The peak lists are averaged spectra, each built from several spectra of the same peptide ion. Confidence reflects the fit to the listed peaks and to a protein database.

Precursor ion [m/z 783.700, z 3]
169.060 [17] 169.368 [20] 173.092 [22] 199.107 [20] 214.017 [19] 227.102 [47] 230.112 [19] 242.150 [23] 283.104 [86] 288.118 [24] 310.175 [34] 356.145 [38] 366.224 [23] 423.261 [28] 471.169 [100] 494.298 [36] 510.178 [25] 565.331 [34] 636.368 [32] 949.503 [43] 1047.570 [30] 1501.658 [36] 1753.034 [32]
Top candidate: EGNPEEDITADQTNAQAAALYK (confidence 0.90)
Mods: none
Chemical formula: C98H153N27O40
Bonds covered: 6 of 21
Residues whose order the peaks leave open: E1-T13, N14-Q16, Y21-K22
Interpreted peaks: 169.060 is b2-H2O, 173.092 is internal TA, 199.107 is internal PE-CO, 227.102 is internal PE, 230.112 is internal QT, 283.104 is b3-H2O, 288.118 is internal TAD, 310.175 is y2, 356.145 is internal PEE, 423.261 is y3, 471.169 is internal PEED, 494.298 is y4, 510.178 is b5-NH3, 565.331 is y5, 636.368 is y6, 949.503 is y9

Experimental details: Sample from Mus musculus. Fragmentation was carried out by HCD.